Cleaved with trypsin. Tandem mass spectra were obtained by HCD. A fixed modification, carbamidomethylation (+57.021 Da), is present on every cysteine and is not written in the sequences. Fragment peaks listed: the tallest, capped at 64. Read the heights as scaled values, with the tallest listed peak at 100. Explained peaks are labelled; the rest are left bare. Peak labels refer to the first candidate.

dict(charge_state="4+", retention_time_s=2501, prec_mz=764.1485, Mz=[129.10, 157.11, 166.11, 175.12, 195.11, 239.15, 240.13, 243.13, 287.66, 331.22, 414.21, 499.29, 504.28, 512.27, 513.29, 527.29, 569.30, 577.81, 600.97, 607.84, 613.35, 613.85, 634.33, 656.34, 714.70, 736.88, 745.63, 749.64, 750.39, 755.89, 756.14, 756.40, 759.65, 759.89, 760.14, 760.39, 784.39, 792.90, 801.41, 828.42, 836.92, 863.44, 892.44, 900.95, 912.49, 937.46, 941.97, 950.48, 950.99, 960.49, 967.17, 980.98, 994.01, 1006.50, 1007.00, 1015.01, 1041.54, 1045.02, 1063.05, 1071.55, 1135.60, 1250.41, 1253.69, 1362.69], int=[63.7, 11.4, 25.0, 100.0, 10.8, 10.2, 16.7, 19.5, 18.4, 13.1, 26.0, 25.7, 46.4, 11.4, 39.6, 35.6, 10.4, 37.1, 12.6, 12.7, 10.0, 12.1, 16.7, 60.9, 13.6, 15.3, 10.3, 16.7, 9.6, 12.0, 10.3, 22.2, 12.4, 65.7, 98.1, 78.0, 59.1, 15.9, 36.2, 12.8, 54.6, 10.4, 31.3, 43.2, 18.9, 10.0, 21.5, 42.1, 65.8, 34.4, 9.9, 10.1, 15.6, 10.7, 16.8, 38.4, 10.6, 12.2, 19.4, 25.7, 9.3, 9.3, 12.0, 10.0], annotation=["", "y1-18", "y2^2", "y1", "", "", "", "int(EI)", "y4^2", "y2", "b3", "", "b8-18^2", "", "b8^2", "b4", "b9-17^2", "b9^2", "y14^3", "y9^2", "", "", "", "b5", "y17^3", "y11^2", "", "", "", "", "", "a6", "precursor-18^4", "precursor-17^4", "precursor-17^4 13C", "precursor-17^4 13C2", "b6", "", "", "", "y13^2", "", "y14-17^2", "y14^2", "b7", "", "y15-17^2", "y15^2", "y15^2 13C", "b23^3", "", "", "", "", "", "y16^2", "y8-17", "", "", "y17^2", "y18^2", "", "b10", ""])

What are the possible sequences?
RQEIEQKLEVQAEEERKQVENERR, probability 0.99

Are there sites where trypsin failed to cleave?
Missed sites: 5, after R1, K7, R16, K17 and R23.

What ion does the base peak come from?
It is y1 at m/z 175.12: the last residue (R), charge 1+.

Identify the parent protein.
Pinin (PNN, Q9H307), residues 170 to 193.

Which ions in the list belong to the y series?
y1, y2, y4, y9, y11, y13, y14, y15, y16, y17 and y18.